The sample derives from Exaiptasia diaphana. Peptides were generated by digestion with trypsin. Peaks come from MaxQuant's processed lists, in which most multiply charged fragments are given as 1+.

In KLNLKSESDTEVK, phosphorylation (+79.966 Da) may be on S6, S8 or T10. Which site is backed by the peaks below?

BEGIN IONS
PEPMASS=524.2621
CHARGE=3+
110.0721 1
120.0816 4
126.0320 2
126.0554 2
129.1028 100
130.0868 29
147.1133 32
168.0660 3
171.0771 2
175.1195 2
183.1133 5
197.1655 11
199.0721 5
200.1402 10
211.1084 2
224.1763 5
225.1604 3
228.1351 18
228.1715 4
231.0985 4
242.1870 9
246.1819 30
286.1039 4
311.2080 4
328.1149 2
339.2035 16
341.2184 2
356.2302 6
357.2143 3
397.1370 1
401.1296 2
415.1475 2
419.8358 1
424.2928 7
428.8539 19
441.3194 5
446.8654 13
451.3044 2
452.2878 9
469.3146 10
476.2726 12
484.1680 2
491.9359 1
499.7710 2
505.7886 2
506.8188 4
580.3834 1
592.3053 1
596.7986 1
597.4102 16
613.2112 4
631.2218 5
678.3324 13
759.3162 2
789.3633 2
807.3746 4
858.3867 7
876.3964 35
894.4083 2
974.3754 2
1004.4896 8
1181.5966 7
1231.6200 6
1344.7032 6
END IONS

Looking at y6 at 678.3324 and y7 at 807.3746, the match is with S6, not with S8. What is seen for y4 at 476.2726, y6 at 678.3324 and y7 at 807.3746 fits S6 and does not fit T10. S6 is the site: KLNLKS(ph)ESDTEVK.

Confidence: 95%
Ion assignments: y1 +K at 147.1133; y2 +V at 246.1819; y4 +TE at 476.2726; y6 +SD at 678.3324; y7 +E at 807.3746; y8 +S(ph) at 974.3754; b2 +KL at 242.1870; b3 +N at 356.2302; b4 +L at 469.3146; b5 +K at 597.4102; y1-H2O at 129.1028; y1-NH3 at 130.0868; y2-H2O at 228.1715; y3-H2O at 357.2143; y7-H2O at 789.3633; y9-H3PO4 at 1004.4896; y11-H3PO4 at 1231.6200; y12-H3PO4 at 1344.7032; b2-H2O at 224.1763; b2-NH3 at 225.1604; b3-NH3 at 339.2035; b4-H2O at 451.3044; b4-NH3 at 452.2878; b5-NH3 at 580.3834; a4 at 441.3194; internal-LN-CO at 200.1402; internal-LN at 228.1351; internal-TE at 231.0985; internal-LNL at 341.2184